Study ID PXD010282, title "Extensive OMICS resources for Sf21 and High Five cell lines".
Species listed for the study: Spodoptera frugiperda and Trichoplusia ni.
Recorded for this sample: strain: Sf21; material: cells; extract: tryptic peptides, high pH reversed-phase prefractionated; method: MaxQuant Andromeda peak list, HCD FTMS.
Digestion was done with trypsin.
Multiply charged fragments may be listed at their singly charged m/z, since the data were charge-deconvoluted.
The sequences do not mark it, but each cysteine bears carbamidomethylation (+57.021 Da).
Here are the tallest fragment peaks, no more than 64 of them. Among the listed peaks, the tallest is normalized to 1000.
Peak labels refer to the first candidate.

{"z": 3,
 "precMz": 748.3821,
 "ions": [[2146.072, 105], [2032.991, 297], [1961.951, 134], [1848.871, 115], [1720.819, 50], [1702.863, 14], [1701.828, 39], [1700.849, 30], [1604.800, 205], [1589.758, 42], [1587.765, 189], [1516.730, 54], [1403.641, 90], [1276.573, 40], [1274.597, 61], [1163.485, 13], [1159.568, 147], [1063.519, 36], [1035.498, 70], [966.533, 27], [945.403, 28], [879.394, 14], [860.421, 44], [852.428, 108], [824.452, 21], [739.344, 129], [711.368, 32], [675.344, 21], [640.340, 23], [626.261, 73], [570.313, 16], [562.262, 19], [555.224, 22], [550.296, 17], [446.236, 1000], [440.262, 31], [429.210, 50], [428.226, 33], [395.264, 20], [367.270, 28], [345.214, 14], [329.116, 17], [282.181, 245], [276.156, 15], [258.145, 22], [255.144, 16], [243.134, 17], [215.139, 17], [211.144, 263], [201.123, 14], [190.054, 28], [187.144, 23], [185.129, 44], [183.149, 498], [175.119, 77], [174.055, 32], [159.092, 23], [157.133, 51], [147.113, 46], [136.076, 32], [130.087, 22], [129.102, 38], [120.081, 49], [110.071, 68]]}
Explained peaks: 175.12: y1, 446.24: y4, 1035.50: y9, 1604.80: y14, 860.42: y15^2, 1848.87: y16, 1961.95: y17, 2032.99: y18, 2146.07: y19, 211.14: b2, 282.18: b3, 395.26: b4, 428.23: y4-18, 429.21: y4-17, 1587.77: y14-17, 1701.83: y15-18, 183.15: a2, 367.27: a4, 157.13: int LA-28, 185.13: int LA, 215.14: int LE-28, 243.13: int LE, 120.08: immonium F, 159.09: immonium W
Peptide: PLALEDGGWLRPVMFDPSSR, 90%
Modified residues: none
Precursor error: +1.8 ppm
Intensity explained: 70%
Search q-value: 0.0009
Neutral mass: 2242.124 Da
Stretches of unproven order: G7-R11, P12-D16, P17-S19